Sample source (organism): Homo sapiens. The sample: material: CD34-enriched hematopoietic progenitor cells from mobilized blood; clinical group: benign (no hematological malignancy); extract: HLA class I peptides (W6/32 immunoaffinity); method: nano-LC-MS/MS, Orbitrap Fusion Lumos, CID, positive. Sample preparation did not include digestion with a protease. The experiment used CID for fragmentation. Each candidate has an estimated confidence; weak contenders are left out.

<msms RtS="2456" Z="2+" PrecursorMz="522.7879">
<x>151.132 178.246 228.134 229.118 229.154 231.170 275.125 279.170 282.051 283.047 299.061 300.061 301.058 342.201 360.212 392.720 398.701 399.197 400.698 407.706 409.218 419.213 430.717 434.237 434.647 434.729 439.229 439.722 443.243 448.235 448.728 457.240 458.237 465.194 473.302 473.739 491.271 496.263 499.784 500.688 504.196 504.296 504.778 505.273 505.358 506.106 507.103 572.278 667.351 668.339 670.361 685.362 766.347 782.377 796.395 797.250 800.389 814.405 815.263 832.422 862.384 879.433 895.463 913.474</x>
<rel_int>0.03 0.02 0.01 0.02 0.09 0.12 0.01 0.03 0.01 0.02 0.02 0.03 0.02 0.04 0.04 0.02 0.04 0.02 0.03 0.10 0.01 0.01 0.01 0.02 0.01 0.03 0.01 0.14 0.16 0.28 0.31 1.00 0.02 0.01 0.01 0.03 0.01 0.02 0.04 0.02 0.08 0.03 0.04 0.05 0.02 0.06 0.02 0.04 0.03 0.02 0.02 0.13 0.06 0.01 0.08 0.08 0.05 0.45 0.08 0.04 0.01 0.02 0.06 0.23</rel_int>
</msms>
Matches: {"ERATNIEVL": "99%"}
Mods: none
Monoisotopic mass: 1043.5611 Da
Error: +0.1 ppm
Intensity explained: 66%
Bond coverage: 5 of 8
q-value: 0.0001
Protein's organism: Homo sapiens
Order taken from the database: E1-T4
Peak annotations: [(457.240, "b8++"), (814.405, "b7"), (448.728, "b8-NH3++"), (448.235, "b8-H2O++"), (913.474, "b8"), (685.362, "b6"), (231.170, "y2"), (407.706, "b7++"), (796.395, "b7-H2O"), (895.463, "b8-H2O"), (360.212, "y3"), (572.278, "b5"), (398.701, "b7-H2O++"), (342.201, "y3-H2O"), (667.351, "b6-H2O"), (458.237, "b4"), (399.197, "b7-NH3++"), (668.339, "b6-NH3"), (229.118, "internal EV"), (473.302, "y4"), (228.134, "internal NI")]